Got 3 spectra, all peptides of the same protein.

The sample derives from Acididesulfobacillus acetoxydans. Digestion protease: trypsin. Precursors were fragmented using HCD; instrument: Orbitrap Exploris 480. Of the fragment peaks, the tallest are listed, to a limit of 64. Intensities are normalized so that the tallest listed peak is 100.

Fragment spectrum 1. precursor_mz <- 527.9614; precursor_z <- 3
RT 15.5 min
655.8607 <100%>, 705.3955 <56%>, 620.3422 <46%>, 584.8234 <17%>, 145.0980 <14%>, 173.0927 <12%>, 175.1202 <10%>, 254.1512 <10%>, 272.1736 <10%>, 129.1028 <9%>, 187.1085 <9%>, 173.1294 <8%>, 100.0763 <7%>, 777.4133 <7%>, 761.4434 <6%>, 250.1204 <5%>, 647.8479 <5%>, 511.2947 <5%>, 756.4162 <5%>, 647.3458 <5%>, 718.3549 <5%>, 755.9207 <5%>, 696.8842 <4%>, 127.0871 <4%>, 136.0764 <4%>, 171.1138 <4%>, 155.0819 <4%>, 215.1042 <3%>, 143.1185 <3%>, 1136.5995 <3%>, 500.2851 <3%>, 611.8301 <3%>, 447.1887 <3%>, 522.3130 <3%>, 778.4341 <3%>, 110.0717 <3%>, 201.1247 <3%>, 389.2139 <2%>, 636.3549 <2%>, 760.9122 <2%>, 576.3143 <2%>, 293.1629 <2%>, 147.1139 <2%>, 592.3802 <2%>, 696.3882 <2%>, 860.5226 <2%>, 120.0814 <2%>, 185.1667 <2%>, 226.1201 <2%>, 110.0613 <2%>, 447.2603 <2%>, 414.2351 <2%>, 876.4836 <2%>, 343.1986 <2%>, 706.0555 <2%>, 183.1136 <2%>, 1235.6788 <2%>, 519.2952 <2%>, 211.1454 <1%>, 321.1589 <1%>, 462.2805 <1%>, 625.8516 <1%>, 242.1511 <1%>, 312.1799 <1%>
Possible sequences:
1. ATVAAFQTRNPLHR (0.99)
Fragment matches: {"imm H": 110.0717, "imm F": 120.0814, "int(VA-CO)": 143.1185, "a2": 145.0980, "b2-H2O": 155.0819, "int(VA)": 171.1138, "b2": 173.0927, "int(TV-CO)": 173.1294, "y1": 175.1202, "int(TV-H2O)": 183.1136, "int(TV)": 201.1247, "int(PL)": 211.1454, "int(VAA)": 242.1511, "b3-H2O": 254.1512, "y2": 312.1799, "b4": 343.1986, "b5": 414.2351, "y7²⁺": 447.2603, "y8²⁺": 511.2947, "y4": 522.3130, "y9-NH3²⁺": 576.3143, "y9²⁺": 584.8234, "y10-NH3²⁺": 611.8301, "y10²⁺": 620.3422, "y5": 636.3549, "y11-NH3²⁺": 647.3458, "y11-NH3²⁺ iso1": 647.8479, "y11²⁺": 655.8607, "y12-H2O²⁺": 696.3882, "y12-NH3²⁺": 696.8842, "y12²⁺": 705.3955, "y13²⁺": 755.9207, "y13²⁺ iso1": 756.4162, "y7-NH3": 876.4836}

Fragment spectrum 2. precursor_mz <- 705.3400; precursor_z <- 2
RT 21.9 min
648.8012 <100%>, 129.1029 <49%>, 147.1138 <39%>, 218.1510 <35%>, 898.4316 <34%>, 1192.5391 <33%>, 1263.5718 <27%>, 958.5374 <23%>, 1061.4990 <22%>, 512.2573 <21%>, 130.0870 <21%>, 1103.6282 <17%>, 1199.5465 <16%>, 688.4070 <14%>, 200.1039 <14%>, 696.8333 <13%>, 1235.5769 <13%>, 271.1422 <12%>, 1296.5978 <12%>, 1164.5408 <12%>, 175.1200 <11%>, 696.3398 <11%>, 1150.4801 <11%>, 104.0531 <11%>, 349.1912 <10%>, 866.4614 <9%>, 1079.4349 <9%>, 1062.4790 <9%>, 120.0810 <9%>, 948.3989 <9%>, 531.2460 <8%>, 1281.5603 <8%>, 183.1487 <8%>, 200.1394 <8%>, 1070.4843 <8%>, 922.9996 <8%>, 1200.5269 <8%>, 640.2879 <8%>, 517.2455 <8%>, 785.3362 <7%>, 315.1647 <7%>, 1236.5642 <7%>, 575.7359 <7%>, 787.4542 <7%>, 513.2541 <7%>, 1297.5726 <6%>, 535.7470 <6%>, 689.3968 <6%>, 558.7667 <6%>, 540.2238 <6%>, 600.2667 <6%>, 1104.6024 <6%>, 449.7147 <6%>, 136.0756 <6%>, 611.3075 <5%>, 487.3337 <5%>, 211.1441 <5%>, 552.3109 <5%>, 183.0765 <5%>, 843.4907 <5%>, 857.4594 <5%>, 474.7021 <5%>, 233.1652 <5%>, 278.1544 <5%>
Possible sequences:
1. LPESERADYMAK (0.99)
Fragment matches: {"imm M": 104.0531, "y1-H2O": 129.1029, "y1-NH3": 130.0870, "imm Y": 136.0756, "y1": 147.1138, "a2": 183.1487, "y2-H2O": 200.1394, "b2": 211.1441, "y2": 218.1510, "y3": 349.1912, "b8²⁺": 449.7147, "y4": 512.2573, "b9²⁺": 531.2460, "y9²⁺": 535.7470, "y10²⁺": 600.2667, "y11-NH3²⁺": 640.2879, "y11²⁺": 648.8012, "p-H2O²⁺": 696.3398, "p-NH3²⁺": 696.8333, "b8": 898.4316, "b9": 1061.4990, "y9": 1070.4843, "a10": 1164.5408, "b10": 1192.5391, "y10": 1199.5465, "a11": 1235.5769, "b11": 1263.5718, "y11": 1296.5978}

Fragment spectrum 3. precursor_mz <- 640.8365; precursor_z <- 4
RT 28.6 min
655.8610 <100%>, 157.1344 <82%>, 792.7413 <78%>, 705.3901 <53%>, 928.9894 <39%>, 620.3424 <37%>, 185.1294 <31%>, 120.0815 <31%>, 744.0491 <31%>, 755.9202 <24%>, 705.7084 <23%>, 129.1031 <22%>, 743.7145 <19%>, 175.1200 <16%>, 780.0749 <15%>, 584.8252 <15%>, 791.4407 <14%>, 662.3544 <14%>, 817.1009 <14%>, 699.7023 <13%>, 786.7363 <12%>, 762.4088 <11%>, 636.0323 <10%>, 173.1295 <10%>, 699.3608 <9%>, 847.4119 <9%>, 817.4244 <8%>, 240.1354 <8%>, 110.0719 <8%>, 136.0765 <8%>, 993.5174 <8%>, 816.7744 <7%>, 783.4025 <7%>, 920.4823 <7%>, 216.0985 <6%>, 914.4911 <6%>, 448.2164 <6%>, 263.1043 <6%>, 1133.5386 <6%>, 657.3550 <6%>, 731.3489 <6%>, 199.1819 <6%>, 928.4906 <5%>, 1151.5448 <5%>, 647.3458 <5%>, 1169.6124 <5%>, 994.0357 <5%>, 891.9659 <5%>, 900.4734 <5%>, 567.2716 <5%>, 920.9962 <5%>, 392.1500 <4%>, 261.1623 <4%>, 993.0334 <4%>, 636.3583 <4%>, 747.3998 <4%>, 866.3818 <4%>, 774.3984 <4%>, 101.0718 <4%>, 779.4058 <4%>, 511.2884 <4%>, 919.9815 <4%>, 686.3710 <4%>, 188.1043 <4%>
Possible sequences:
1. ALFDEKGW[+31.9898]ATVAAFQTRNPLHR (0.90)
Fragment matches: {"imm Q": 101.0718, "imm H": 110.0719, "imm F": 120.0815, "a2": 157.1344, "y1": 175.1200, "b2": 185.1294, "int(LF)": 261.1623, "int(FD)": 263.1043, "int(FDE)": 392.1500, "y8²⁺": 511.2884, "b10-H2O²⁺": 567.2716, "y9²⁺": 584.8252, "y10²⁺": 620.3424, "y5": 636.3583, "y11-NH3²⁺": 647.3458, "y11²⁺": 655.8610, "y17³⁺": 662.3544, "y12²⁺": 705.3901, "y19³⁺": 743.7145, "y19³⁺ iso1": 744.0491, "y13-NH3²⁺": 747.3998, "y13²⁺": 755.9202, "y14²⁺": 791.4407, "y20³⁺": 792.7413, "y15-NH3²⁺": 891.9659, "y15²⁺": 900.4734, "y16-H2O²⁺": 919.9815, "y16-H2O²⁺ iso1": 920.4823, "y16²⁺": 928.9894, "y17²⁺": 993.0334, "b10-H2O": 1133.5386, "b10": 1151.5448}

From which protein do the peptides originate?
Sulfate adenylyltransferase (sat, A0A8S0WL52).

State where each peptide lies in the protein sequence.
LPESERADYMAK (18-29), ALFDEKGWATVAAFQTRNPLHR (184-205), ATVAAFQTRNPLHR (192-205).

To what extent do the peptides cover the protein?
The covered part amounts to 34 of 390 residues (9%).